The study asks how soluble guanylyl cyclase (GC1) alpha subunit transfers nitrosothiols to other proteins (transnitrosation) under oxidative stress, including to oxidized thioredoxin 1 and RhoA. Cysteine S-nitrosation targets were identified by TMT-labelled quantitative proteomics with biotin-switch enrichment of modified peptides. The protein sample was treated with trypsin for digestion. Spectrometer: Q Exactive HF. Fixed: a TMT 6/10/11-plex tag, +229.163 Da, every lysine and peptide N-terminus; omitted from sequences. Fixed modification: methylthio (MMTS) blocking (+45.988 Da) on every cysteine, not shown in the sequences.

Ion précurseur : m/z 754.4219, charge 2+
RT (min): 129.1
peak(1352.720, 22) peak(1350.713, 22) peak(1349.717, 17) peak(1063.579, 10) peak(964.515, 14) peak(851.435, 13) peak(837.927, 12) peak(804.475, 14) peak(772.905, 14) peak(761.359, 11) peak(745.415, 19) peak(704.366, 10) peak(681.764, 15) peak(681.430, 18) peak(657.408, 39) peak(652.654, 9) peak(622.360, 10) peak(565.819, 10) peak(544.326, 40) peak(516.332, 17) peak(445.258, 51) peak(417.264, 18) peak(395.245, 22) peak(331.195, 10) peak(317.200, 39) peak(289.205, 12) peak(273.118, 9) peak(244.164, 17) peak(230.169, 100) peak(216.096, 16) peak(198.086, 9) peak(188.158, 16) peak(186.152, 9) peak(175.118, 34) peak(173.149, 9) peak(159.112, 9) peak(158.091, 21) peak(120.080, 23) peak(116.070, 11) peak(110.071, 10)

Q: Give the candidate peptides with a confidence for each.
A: SQVLFSVSQGAR [near certain, 99%]

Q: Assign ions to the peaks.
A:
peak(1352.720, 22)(?) peak(1350.713, 22)(?) peak(1349.717, 17)(?) peak(1063.579, 10)(y10) peak(964.515, 14)(y9) peak(851.435, 13)(y8) peak(837.927, 12)(?) peak(804.475, 14)(b5) peak(772.905, 14)(?) peak(761.359, 11)(?) peak(745.415, 19)(parent-H2O++) peak(704.366, 10)(y7) peak(681.764, 15)(?) peak(681.430, 18)(?) peak(657.408, 39)(b4) peak(652.654, 9)(?) peak(622.360, 10)(?) peak(565.819, 10)(?) peak(544.326, 40)(b3) peak(516.332, 17)(a3) peak(445.258, 51)(b2) peak(417.264, 18)(a2) peak(395.245, 22)(?) peak(331.195, 10)(?) peak(317.200, 39)(b1) peak(289.205, 12)(a1) peak(273.118, 9)(int SQG) peak(244.164, 17)(?) peak(230.169, 100)(tag ion) peak(216.096, 16)(int SQ) peak(198.086, 9)(int SQ-H2O) peak(188.158, 16)(?) peak(186.152, 9)(?) peak(175.118, 34)(y1) peak(173.149, 9)(?) peak(159.112, 9)(?) peak(158.091, 21)(y1-NH3) peak(120.080, 23)(immonium F) peak(116.070, 11)(?) peak(110.071, 10)(?)

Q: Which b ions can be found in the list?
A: b1, b2, b3, b4 and b5.